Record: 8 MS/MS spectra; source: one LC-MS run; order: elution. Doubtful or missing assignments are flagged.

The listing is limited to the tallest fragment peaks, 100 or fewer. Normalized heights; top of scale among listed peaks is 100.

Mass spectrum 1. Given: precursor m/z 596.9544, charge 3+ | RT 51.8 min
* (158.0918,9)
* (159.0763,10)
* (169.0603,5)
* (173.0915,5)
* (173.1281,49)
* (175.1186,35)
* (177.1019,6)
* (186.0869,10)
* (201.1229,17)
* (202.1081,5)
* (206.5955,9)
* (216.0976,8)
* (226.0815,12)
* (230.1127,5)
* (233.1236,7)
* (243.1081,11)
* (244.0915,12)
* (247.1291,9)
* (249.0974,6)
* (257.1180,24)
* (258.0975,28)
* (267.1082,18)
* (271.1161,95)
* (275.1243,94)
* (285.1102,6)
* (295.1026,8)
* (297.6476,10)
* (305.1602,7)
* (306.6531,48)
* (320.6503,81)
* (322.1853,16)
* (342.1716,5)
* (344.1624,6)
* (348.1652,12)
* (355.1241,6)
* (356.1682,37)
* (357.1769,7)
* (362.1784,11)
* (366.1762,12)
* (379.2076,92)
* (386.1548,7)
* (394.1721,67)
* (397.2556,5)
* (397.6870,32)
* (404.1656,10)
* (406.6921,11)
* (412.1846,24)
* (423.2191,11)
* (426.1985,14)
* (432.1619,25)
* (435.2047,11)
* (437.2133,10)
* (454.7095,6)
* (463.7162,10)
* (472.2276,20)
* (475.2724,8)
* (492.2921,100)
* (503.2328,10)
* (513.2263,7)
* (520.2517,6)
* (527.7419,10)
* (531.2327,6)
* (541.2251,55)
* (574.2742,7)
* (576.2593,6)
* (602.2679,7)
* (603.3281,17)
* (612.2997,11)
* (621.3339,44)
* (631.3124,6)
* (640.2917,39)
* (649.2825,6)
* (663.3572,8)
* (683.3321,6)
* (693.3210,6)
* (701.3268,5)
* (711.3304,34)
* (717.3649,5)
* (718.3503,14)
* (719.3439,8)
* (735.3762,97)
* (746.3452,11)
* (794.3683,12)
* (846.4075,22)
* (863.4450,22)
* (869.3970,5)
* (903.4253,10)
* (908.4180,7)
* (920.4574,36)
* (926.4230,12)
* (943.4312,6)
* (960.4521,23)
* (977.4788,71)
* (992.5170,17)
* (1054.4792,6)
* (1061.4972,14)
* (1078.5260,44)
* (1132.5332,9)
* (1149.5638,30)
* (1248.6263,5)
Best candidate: HHHEVATGGQNELGFR
Estimated probability: 99%
Peak labels: 158.0918 (y1-NH3) | 159.0763 (int. TG) | 173.0915 (int. AT) | 175.1186 (y1) | 186.0869 (int. GQ) | 206.5955 (b3^2+) | 216.0976 (int. TGG) | 226.0815 (int. NE-H2O) | 230.1127 (int. ATG) | 243.1081 (int. QN) | 244.0915 (int. NE) | 247.1291 (a2) | 249.0974 (int. HE-H2O) | 267.1082 (int. HE) | 271.1161 (b4^2+) | 275.1243 (b2) | 305.1602 (y2-NH3) | 320.6503 (b5^2+) | 322.1853 (y2) | 348.1652 (int. HEV-H2O) | 356.1682 (b6^2+) | 357.1769 (int. NEL) | 362.1784 (y3-NH3) | 366.1762 (int. HEV) | 379.2076 (y3) | 386.1548 (int. HHE-H2O) | 394.1721 (b3-H2O) | 397.6870 (b7-H2O^2+) | 404.1656 (int. HHE) | 406.6921 (b7^2+) | 412.1846 (b3) | 423.2191 (y7-H2O^2+) | 426.1985 (b8-H2O^2+) | 435.2047 (b8^2+) | 437.2133 (int. HEVA) | 454.7095 (b9-H2O^2+) | 463.7162 (b9^2+) | 492.2921 (y4) | 503.2328 (int. HHEV) | 527.7419 (b10^2+) | 541.2251 (b4) | 603.3281 (y5-H2O) | 612.2997 (a5) | 621.3339 (y5) | 640.2917 (b5) | 649.2825 (b12^2+) | 683.3321 (a6) | 693.3210 (b6-H2O) | 711.3304 (b6) | 717.3649 (y6-H2O) | 718.3503 (y6-NH3) | 735.3762 (y6) | 794.3683 (b7-H2O) | 846.4075 (y7-NH3) | 869.3970 (b8) | 903.4253 (y8-NH3) | 908.4180 (b9-H2O) | 920.4574 (y8) | 926.4230 (b9) | 960.4521 (y9-NH3) | 977.4788 (y9) | 1054.4792 (b10) | 1061.4972 (y10-NH3) | 1078.5260 (y10) | 1132.5332 (y11-NH3) | 1149.5638 (y11) | 1248.6263 (y12)

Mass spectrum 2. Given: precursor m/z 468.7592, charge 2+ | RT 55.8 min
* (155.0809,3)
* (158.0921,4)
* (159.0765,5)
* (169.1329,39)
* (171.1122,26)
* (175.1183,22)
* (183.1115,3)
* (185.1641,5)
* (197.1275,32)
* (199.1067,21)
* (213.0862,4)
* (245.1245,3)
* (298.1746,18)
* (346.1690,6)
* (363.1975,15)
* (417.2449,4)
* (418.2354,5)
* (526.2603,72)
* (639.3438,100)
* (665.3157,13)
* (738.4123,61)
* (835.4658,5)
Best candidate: TPVIYTSR
Estimated probability: 99%
Peak labels: 158.0921 (y1-NH3) | 169.1329 (int. PV-CO) | 171.1122 (a2) | 175.1183 (y1) | 197.1275 (int. PV) | 199.1067 (b2) | 245.1245 (y2-NH3) | 298.1746 (b3) | 346.1690 (y3-NH3) | 363.1975 (y3) | 418.2354 (y7^2+) | 526.2603 (y4) | 639.3438 (y5) | 738.4123 (y6) | 835.4658 (y7)

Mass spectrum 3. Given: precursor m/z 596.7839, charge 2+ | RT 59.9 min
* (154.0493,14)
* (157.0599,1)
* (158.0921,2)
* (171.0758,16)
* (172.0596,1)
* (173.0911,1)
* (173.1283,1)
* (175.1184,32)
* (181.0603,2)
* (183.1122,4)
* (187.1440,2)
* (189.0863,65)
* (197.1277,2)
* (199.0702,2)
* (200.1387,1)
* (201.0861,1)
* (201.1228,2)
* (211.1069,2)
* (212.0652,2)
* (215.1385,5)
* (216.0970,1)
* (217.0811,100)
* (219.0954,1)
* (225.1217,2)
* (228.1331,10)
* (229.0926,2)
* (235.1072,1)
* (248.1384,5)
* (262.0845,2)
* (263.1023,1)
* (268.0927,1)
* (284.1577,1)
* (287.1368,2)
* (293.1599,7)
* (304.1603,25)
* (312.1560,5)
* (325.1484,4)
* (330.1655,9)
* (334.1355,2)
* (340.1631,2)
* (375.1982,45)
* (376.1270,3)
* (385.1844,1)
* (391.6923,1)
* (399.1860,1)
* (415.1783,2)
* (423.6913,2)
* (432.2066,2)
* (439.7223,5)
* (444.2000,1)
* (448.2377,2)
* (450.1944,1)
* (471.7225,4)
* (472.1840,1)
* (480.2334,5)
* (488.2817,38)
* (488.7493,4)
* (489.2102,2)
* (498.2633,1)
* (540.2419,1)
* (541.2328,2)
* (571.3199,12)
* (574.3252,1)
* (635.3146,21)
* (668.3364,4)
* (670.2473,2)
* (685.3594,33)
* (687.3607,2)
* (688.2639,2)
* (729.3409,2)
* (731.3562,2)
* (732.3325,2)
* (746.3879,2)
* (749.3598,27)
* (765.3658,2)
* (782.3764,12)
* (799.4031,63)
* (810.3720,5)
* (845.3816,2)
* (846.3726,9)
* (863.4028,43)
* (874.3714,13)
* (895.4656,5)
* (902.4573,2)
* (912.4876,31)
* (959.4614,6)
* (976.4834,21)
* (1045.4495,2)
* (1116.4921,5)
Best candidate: SELNNM[Oxidation]LAER
Estimated probability: 99%
Peak labels: 158.0921 (y1-NH3) | 173.0911 (int. AE-CO) | 175.1184 (y1) | 189.0863 (a2) | 199.0702 (b2-H2O) | 200.1387 (int. LN-CO) | 201.0861 (int. AE) | 217.0811 (b2) | 228.1331 (int. LN) | 229.0926 (int. NN) | 262.0845 (int. NM[Oxidation]) | 287.1368 (y2-NH3) | 304.1603 (y2) | 312.1560 (b3-H2O) | 330.1655 (b3) | 375.1982 (y3) | 376.1270 (int. NNM[Oxidation]) | 423.6913 (y7-NH3^2+) | 432.2066 (y7^2+) | 480.2334 (y8-NH3^2+) | 488.2817 (y4) | 488.7493 (y8^2+) | 489.2102 (int. LNNM[Oxidation]) | 540.2419 (b5-H2O) | 571.3199 (y5-CH4SO) | 635.3146 (y5) | 685.3594 (y6-CH4SO) | 688.2639 (b6-NH3) | 731.3562 (y6-H2O) | 732.3325 (y6-NH3) | 749.3598 (y6) | 799.4031 (y7-CH4SO) | 846.3726 (y7-NH3) | 863.4028 (y7) | 912.4876 (y8-CH4SO) | 959.4614 (y8-NH3) | 976.4834 (y8)

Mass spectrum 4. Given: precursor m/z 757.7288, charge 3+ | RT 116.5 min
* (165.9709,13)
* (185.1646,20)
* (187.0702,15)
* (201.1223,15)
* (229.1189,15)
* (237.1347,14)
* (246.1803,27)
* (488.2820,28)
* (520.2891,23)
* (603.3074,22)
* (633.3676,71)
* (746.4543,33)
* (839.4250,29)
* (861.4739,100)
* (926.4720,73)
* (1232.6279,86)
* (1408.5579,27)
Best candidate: RVTYIIDAEGNISHVDQNVK
Estimated probability: 99%
Peak labels: 187.0702 (int. DA) | 201.1223 (int. VT) | 229.1189 (int. ID) | 237.1347 (int. HV) | 246.1803 (y2) | 488.2820 (y4) | 520.2891 (b4) | 603.3074 (y5) | 633.3676 (b5) | 746.4543 (b6) | 839.4250 (y7) | 861.4739 (b7) | 926.4720 (y8) | 1232.6279 (b11)

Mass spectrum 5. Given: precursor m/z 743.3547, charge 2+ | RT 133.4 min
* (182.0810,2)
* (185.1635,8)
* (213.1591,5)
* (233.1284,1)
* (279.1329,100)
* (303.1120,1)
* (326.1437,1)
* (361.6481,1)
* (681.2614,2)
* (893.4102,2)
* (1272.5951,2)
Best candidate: RGVSM[Oxidation]TNLSSASM[Oxidation]I
Estimated probability: 60%
Peak labels: 279.1329 (y2) | 1272.5951 (y12)

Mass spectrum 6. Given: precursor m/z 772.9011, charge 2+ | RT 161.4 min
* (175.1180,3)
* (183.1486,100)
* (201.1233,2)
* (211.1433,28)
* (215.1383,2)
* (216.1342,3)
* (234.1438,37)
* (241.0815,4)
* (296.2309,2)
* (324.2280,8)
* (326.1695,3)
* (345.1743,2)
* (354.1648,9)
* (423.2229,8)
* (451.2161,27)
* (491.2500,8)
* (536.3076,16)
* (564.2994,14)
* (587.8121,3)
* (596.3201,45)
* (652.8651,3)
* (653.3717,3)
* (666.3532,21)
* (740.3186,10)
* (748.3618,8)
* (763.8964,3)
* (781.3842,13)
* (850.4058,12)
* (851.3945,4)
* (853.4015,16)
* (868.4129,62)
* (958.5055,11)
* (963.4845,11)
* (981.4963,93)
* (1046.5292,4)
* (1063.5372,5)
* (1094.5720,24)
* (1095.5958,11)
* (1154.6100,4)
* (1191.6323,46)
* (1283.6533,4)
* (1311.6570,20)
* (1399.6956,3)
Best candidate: [Gln->pyro-Glu]-QELPILSDRFESK
Estimated probability: 99%
Peak labels: 183.1486 (int. LP-CO) | 201.1233 (int. LS) | 211.1433 (int. LP) | 216.1342 (y2-H2O) | 234.1438 (y2) | 241.0815 (b2) | 324.2280 (int. LPI) | 326.1695 (a3) | 345.1743 (y3-H2O) | 354.1648 (b3) | 423.2229 (a4) | 451.2161 (b4) | 491.2500 (y8^2+) | 536.3076 (a5) | 564.2994 (b5) | 587.8121 (y10-NH3^2+) | 596.3201 (y10^2+) | 652.8651 (y11^2+) | 653.3717 (y11^2+ isotope) | 666.3532 (y5) | 763.8964 (prec-H2O^2+) | 781.3842 (y6) | 850.4058 (y7-H2O) | 851.3945 (y7-NH3) | 868.4129 (y7) | 963.4845 (y8-H2O) | 981.4963 (y8) | 1094.5720 (y9) | 1191.6323 (y10) | 1283.6533 (a11) | 1311.6570 (b11)

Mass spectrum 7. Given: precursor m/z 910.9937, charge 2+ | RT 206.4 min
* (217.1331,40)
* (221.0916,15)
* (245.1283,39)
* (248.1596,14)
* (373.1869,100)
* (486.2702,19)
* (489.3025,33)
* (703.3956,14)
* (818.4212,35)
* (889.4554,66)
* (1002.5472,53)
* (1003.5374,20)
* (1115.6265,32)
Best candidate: YGLPFQLLADVDGAITK
Estimated probability: 99%
Peak labels: 217.1331 (int. PF-CO) | 221.0916 (b2) | 245.1283 (int. PF) | 248.1596 (y2) | 373.1869 (int. PFQ) | 486.2702 (int. LPFQ) | 489.3025 (y5) | 703.3956 (y7) | 818.4212 (y8) | 889.4554 (y9) | 1002.5472 (y10) | 1115.6265 (y11)

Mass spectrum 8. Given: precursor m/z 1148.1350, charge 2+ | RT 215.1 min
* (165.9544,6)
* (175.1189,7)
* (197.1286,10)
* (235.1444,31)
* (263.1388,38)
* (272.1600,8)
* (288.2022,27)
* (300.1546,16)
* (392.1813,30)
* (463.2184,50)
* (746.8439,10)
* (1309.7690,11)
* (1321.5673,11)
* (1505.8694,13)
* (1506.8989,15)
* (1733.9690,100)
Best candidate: YVEAVPMPVLEVLPLIEDIR
Estimated probability: 90%
Peak labels: 175.1189 (y1) | 197.1286 (int. VP) | 235.1444 (a2) | 263.1388 (b2) | 288.2022 (y2) | 300.1546 (int. VEA) | 392.1813 (b3) | 463.2184 (b4) | 1309.7690 (y11) | 1733.9690 (y15)

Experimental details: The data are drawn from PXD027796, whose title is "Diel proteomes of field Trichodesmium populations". Sample details: organism: Trichodesmium; material: colonies of mixed morphology; setting: open ocean surface, subtropical Atlantic; extract: SDS protein extract, tryptic digest. Proteins were proteolysed with trypsin. The spectra were recorded on Q Exactive HF.